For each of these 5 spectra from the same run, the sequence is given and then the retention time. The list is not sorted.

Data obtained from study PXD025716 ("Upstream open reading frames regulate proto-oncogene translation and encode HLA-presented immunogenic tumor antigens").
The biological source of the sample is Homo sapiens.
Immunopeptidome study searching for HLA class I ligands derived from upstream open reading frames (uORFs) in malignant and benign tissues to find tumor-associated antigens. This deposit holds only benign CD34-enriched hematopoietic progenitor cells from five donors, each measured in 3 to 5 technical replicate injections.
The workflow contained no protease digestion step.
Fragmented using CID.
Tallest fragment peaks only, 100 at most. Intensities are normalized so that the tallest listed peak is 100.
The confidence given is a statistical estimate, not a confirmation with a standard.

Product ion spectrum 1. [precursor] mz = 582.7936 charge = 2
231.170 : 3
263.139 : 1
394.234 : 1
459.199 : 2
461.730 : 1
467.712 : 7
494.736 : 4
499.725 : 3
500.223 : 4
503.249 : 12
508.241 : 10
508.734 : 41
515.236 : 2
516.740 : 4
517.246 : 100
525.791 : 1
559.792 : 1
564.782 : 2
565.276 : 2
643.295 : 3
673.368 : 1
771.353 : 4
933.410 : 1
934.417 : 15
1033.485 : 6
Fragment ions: b8^2 = 517.246; b8-NH3^2 = 508.734; b7 = 934.417; b8-H2O^2 = 508.241; b7^2 = 467.712; b8 = 1033.485; b6 = 771.353; y2 = 231.170; b5 = 643.295; b4 = 515.236; b7-NH3^2 = 459.199; internal YV = 263.139; y3 = 394.234
Ranking:
1. GRWDQQYVI (confidence 99%)
Retention time: 52.7 min

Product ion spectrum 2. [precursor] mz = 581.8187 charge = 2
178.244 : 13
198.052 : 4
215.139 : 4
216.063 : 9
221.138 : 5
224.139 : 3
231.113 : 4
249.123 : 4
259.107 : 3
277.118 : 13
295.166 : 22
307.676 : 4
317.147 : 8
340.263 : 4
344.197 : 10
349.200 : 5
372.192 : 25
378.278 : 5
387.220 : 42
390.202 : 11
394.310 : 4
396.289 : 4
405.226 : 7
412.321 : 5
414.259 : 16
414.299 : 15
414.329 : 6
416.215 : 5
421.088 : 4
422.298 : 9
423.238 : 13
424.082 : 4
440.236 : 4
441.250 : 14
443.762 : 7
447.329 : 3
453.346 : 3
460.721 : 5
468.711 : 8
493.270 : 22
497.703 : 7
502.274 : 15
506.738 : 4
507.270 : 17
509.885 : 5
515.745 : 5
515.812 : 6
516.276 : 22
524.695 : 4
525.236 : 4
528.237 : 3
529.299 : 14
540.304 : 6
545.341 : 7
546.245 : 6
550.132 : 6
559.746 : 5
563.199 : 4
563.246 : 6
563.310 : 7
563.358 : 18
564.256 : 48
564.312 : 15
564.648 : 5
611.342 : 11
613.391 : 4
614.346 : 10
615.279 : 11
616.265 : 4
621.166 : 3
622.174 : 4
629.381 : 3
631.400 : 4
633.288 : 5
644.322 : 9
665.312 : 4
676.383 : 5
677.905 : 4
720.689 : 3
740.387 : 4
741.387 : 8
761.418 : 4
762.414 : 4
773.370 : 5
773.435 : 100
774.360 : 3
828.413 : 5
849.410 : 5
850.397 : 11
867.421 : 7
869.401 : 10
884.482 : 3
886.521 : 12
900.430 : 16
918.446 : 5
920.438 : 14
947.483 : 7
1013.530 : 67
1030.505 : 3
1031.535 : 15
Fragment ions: y6 = 773.435; b8-H2O = 1013.530; y6^2 = 387.220; b3-H2O = 372.192; b8^2 = 516.276; b8-H2O^2 = 507.270; b8 = 1031.535; b2 = 277.118; y7 = 886.521; b3 = 390.202; y7^2 = 443.762; y5 = 676.383; b7 = 918.446; a2 = 249.123; b2-H2O = 259.107
Ranking:
1. EFLPFHFLL (confidence 99%)
Retention time: 97.4 min

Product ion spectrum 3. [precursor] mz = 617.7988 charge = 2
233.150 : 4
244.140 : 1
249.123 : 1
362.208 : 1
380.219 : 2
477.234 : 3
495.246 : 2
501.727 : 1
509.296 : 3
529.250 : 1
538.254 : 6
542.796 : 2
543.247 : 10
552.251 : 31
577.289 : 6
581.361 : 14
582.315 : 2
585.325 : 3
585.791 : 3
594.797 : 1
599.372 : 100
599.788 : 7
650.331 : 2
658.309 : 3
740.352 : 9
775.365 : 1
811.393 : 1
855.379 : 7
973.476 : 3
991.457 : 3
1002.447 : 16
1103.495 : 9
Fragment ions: b8^2 = 552.251; b7 = 1002.447; b8-H2O^2 = 543.247; b8 = 1103.495; b5 = 740.352; b6 = 855.379; b4 = 577.289; y2 = 233.150; y5 = 658.309; y4-H2O = 477.234; y7 = 991.457; y4 = 495.246; y3 = 380.219; y3-H2O = 362.208; internal FT = 249.123; b7^2 = 501.727; b2 = 244.140
Ranking:
1. SRFWYDFTL (confidence 99%)
Retention time: 81.3 min

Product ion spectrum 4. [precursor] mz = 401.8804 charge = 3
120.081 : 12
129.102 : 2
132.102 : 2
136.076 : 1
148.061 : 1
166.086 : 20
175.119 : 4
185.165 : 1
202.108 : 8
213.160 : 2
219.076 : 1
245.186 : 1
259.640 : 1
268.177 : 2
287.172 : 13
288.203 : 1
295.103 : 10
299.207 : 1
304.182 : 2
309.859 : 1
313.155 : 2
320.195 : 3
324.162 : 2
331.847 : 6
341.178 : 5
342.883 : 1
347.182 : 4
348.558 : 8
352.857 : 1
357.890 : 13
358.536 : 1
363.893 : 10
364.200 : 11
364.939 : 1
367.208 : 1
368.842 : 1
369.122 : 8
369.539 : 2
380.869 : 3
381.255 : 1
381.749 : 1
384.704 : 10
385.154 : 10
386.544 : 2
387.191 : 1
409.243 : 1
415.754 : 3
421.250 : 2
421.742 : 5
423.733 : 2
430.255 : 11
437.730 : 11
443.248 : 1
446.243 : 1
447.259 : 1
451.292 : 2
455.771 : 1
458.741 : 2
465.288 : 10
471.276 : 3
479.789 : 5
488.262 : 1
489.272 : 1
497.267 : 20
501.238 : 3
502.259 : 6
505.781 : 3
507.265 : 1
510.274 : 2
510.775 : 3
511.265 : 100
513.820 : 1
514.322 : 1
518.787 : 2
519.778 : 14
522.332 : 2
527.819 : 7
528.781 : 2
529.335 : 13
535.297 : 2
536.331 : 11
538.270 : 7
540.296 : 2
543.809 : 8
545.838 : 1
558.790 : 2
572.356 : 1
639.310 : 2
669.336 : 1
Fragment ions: b8-NH3^2 = 511.265; y1 = 166.086; b8^2 = 519.778; immonium F = 120.081; b3-H2O = 430.255; b7-NH3^2 = 437.730; y8^2 = 538.270; b8-H2O^2 = 510.775; b2-NH3 = 268.177; y2 = 313.155; y4 = 540.296; b5-NH3^2 = 324.162; b4 = 535.297; immonium Y = 136.076; b4-NH3^2 = 259.640; b7^2 = 446.243; y5 = 669.336
Ranking:
1. KRYSERAFF (confidence 99%)
Retention time: 26.5 min

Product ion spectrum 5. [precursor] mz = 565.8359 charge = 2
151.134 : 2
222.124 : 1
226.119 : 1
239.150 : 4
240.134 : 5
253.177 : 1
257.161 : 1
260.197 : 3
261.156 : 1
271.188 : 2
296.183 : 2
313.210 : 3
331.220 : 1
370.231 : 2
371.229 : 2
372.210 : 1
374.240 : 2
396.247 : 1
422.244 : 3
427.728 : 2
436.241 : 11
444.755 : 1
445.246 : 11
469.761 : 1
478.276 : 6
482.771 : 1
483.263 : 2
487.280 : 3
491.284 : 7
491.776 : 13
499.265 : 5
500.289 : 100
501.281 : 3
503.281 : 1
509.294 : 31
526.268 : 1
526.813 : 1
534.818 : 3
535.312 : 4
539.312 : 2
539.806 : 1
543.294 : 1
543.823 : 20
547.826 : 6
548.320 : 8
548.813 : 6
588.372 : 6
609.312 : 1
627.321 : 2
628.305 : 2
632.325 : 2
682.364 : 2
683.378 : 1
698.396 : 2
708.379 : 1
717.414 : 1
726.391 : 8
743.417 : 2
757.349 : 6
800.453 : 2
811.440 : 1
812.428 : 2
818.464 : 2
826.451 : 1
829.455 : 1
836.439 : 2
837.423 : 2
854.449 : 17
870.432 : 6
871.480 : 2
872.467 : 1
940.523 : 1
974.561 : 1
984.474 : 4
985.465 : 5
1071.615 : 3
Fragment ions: b8^2 = 500.289; b7-NH3 = 854.449; b8-NH3^2 = 491.776; b7^2 = 436.241; b6-NH3 = 726.391; b8-H2O^2 = 491.284; y5 = 588.372; y2 = 260.197; b2 = 313.210; b7-NH3^2 = 427.728; b6 = 743.417; y7 = 818.464; y3-NH3 = 371.229; b7 = 871.480; b5-NH3 = 627.321; y7-H2O = 800.453; b2-NH3 = 296.183; b3-H2O = 396.247; b4-NH3 = 526.268; y8 = 974.561; internal QK = 257.161; b6^2 = 372.210; y6 = 717.414
Ranking:
1. RRTETVQKL (confidence 99%)
Probable co-eluting peptide: IRNDEELNK [z=2] - y2 = 261.156; y3 = 374.240; b4 = 499.265; y4 = 503.281; b5 = 628.305; y5 = 632.325; b6 = 757.349; b7 = 870.432; b8 = 984.474
Retention time: 14.0 min